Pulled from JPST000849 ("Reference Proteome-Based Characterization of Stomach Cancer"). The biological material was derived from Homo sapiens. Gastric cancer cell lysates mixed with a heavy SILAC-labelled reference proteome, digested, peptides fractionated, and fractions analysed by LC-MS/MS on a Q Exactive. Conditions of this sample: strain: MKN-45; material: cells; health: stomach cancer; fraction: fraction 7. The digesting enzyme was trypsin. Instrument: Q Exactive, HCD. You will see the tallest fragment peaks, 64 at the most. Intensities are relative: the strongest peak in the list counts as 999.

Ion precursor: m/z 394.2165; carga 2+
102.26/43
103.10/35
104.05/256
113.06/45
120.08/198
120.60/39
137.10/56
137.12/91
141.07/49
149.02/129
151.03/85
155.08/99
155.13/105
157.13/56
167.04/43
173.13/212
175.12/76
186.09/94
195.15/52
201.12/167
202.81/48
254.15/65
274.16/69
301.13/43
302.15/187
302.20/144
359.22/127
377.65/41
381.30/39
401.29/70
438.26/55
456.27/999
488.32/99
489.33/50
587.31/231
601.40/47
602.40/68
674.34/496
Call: ISMPGFK(+8.01)
How sure: 99%
Modified residues: a heavy SILAC label on K7; Chemical formula: C30[13C]6H58N6[15N]2O9S; Mass error: -0.6 ppm; Backbone bonds with an ion: 6 of 6; Source protein: Neuroblast differentiation-associated protein AHNAK (AHNAK, Q09666); Species: Homo sapiens; Measured neutral mass: 786.418 Da; Order not shown by the fragments: none
Fragment annotation: 104.05 Imm-M | 120.08 Imm-F | 137.12 y1-H2O | 155.08 int. PG | 155.13 y1 | 173.13 a2 | 201.12 b2 | 302.15 int. PGF | 302.20 y2 | 359.22 y3 | 456.27 y4 | 587.31 y5 | 674.34 y6